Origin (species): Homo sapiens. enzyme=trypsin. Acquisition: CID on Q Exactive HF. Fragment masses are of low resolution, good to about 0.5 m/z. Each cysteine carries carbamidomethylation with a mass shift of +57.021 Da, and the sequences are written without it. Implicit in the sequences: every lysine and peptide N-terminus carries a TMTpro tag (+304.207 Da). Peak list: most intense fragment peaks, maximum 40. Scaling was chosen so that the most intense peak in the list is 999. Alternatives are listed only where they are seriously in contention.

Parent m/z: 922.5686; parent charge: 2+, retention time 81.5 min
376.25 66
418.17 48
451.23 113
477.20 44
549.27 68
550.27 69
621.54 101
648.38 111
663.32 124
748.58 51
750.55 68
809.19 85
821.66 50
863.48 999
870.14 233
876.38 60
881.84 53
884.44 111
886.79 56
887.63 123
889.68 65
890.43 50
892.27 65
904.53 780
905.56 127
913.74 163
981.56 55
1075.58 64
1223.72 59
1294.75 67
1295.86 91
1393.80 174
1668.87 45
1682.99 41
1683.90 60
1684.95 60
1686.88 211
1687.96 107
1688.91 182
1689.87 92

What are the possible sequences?
1. EDKLEAVK, secure

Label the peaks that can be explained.
451.23 is y1; 549.27 is b2; 550.27 is y2; 621.54 is y3; 648.38 is y6^2+; 750.55 is y4; 863.48 is y5; 913.74 is precursor-H2O^2+; 981.56 is b3; 1223.72 is b5; 1294.75 is b6; 1295.86 is y6; 1393.80 is b7